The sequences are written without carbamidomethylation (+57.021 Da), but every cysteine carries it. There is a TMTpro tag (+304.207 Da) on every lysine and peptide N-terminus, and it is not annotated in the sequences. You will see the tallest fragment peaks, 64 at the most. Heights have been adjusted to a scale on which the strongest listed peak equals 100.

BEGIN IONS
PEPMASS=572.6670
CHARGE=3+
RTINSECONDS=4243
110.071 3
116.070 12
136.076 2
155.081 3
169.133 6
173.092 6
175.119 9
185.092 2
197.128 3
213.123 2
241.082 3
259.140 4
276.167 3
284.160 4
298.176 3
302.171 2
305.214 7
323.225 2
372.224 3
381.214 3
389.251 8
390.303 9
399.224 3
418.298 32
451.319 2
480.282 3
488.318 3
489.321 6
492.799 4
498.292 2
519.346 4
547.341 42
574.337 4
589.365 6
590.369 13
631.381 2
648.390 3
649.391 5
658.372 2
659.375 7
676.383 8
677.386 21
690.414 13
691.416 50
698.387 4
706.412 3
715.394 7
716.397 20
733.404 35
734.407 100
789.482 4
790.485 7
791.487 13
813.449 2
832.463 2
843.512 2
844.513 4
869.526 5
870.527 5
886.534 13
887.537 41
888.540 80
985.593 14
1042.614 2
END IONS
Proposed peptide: LEEGPPVTTVLTR
Certainty: high
Modified residues: only the fixed ones; Elemental formula: C70[13C]7H131N17[15N]2O24; Matched intensity: 33%; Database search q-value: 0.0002; Neutral mass: 1714.979 Da; Residues whose order the peaks leave open: none
Peak identities: 175.119 = y1; 259.140 = y2-NH3; 276.167 = y2; 284.160 = int(VTT-H2O); 298.176 = int(PVT); 302.171 = int(VTT); 305.214 = tag ion; 372.224 = y3-NH3; 389.251 = y3; 390.303 = a1; 399.224 = int(PVTT); 418.298 = b1; 488.318 = y4; 498.292 = int(PVTTV); 519.346 = a2; 547.341 = b2; 589.365 = y5; 648.390 = a3; 658.372 = b3-H2O; 676.383 = b3; 690.414 = y6; 715.394 = b4-H2O; 733.404 = b4; 789.482 = y7; 886.534 = y8

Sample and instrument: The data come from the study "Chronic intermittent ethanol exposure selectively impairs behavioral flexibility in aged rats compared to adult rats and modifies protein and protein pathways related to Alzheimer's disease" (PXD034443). organism=Rattus norvegicus. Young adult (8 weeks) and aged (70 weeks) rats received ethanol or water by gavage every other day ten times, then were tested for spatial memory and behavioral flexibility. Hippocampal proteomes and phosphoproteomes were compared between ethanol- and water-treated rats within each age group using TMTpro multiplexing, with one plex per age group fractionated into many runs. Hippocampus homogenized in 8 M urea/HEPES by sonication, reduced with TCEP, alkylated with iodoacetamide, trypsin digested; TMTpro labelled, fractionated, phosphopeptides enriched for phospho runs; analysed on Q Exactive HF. Cleaved with trypsin. Instrument for these spectra: Q Exactive HF.